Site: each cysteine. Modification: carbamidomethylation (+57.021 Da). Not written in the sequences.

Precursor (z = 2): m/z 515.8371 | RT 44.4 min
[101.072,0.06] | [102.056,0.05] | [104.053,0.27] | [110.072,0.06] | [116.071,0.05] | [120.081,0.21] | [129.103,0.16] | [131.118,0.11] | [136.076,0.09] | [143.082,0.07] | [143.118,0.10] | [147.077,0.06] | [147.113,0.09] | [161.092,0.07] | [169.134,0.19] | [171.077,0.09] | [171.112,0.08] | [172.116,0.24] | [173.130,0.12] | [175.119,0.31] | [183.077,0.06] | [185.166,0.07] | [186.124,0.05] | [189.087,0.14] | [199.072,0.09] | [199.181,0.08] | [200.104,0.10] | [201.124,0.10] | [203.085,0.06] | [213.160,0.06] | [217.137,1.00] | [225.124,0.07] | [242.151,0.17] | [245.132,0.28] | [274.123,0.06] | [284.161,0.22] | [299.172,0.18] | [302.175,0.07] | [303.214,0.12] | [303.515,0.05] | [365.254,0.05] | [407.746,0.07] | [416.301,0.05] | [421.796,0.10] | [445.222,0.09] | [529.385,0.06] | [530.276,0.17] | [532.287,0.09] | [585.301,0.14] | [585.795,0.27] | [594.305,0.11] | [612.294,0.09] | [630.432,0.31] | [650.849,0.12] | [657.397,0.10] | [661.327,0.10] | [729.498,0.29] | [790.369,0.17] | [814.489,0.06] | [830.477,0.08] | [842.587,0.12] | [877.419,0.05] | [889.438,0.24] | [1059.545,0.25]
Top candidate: STIVTLLKR (near certain)
Elemental formula: C46H87N13O13
Calculated mass: 1029.6546 Da
Error: +4.9 ppm
Matched intensity: 23%
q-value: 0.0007
Protein: PrkA family serine protein kinase (KB449_06955, A0ABT6TCZ9)
Precursor neutral mass: 1029.660 Da
Order not shown by the fragments: S1-T2
Peak assignments: 175.119 is y1; 303.214 is y2; 416.301 is y3; 529.385 is y4; 630.432 is y5; 729.498 is y6; 365.254 is y6++; 842.587 is y7; 421.796 is y7++; 189.087 is b2; 302.175 is b3; 171.077 is b2-H2O; 284.161 is b3-H2O; 161.092 is a2

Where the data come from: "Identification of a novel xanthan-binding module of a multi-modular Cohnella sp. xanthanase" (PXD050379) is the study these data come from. Origin (species): Cohnella sp. Sample conditions: strain: 56 VKM B-36720; genome: JAZDQE000000000; material: culture supernatant (secretome); extract: in-gel tryptic digest. Digestion was done with trypsin. These are HCD spectra acquired on Q Exactive HF.